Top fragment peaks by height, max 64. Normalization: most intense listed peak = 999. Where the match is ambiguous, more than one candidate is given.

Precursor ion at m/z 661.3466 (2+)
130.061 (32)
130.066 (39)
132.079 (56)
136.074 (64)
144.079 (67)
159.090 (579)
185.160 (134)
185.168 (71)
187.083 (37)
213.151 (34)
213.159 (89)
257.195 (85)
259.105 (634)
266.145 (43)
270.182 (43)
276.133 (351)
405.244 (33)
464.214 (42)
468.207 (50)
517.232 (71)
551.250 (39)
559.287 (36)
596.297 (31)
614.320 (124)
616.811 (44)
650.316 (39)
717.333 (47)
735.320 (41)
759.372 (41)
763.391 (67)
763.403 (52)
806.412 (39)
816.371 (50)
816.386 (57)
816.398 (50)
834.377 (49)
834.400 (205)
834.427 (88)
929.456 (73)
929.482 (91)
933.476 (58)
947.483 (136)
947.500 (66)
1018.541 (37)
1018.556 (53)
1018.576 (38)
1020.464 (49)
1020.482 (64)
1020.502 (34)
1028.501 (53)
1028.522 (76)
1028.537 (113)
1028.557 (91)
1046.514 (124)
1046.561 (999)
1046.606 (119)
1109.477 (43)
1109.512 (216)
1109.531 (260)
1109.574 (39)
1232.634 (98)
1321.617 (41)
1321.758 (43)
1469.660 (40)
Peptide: IVGYKDSPSVWA
Conf.: 99%
Lower-ranked matches: none found
Molecular formula: C62H92N14O18 | Error: +5.5 ppm | Backbone bonds with an ion: 6 of 11 | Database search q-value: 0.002 | From protein: Profilin-1 (PFN1, P07737) | Location: 22-33 | Order not shown by the fragments: I1-V2, Y4-S7, P8-S9
Labelled peaks: 276.13 = y2 +WA; 559.29 = y5 +PSV; 1109.53 = y10; 213.16 = b2 +IV; 270.18 = b3 +G; 763.40 = b7; 947.48 = b9 +PS; 1046.56 = b10 +V; 1232.63 = b11 +W; 616.81 = b11++; 596.30 = y11-NH3++; 929.48 = b9-H2O; 1028.54 = b10-H2O; 185.17 = a2; 1018.56 = a10; 464.21 = int. GYKD; 136.07 = Y immonium; 159.09 = W immonium

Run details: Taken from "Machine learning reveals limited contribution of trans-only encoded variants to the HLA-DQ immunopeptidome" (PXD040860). The specimen is from Homo sapiens. Recorded for this sample: run type: fraction series; strain: IHW09061; material: HLA-homozygous B lymphoblastoid cells; medium: RPMI with 15% fetal bovine serum and sodium pyruvate; extract: HLA-DQ-bound peptides (SPVL3 antibody affinity eluate); fraction: RP-HPLC fraction 21. No protease digestion was performed before the peptides were measured. MS instrument: TripleTOF 5600.